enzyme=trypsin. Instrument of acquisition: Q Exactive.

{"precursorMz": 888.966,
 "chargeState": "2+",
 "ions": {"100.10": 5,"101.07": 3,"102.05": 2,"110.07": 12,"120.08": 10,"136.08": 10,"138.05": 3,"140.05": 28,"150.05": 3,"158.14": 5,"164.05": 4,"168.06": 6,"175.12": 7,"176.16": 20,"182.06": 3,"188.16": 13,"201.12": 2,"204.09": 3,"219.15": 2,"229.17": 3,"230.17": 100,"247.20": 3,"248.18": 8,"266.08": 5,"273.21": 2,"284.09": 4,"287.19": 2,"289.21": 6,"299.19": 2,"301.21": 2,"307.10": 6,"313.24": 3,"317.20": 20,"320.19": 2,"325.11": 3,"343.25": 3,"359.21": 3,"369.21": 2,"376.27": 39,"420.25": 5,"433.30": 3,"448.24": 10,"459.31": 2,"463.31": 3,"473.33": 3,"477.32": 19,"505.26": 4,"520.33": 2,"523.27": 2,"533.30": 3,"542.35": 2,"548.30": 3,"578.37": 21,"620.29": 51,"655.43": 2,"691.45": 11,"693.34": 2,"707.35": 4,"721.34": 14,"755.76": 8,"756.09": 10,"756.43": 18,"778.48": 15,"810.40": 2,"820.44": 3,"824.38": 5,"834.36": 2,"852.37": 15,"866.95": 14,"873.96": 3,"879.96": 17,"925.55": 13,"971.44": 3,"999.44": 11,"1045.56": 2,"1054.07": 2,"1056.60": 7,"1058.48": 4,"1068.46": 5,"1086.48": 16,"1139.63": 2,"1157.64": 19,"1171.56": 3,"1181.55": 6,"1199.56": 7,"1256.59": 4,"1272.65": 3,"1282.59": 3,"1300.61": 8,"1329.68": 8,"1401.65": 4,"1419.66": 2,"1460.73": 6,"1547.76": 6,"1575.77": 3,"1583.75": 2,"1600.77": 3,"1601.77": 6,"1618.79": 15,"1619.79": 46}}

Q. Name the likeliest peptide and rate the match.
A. (+229.16)-SMGDTMFSLTTK(+229.16)
Conf.: 0.99
Could also be: nothing close

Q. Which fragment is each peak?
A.
376.27 → y1
477.32 → y2
578.37 → y3
691.45 → y4
778.48 → y5
925.55 → y6
1056.60 → y7
1157.64 → y8
1329.68 → y10
1460.73 → y11
317.20 → b1
448.24 → b2
505.26 → b3
620.29 → b4
721.34 → b5
852.37 → b6
999.44 → b7
1086.48 → b8
1199.56 → b9
1300.61 → b10
1401.65 → b11
459.31 → y2-H2O
1139.63 → y8-H2O
834.36 → b6-H2O
1068.46 → b8-H2O
1181.55 → b9-H2O
1282.59 → b10-H2O
289.21 → a1
420.25 → a2
693.34 → a5
824.38 → a6
1058.48 → a8
1171.56 → a9
879.96 → precursor-H2O 2+
201.12 → int. SL
120.08 → immonium F
230.17 → intact tag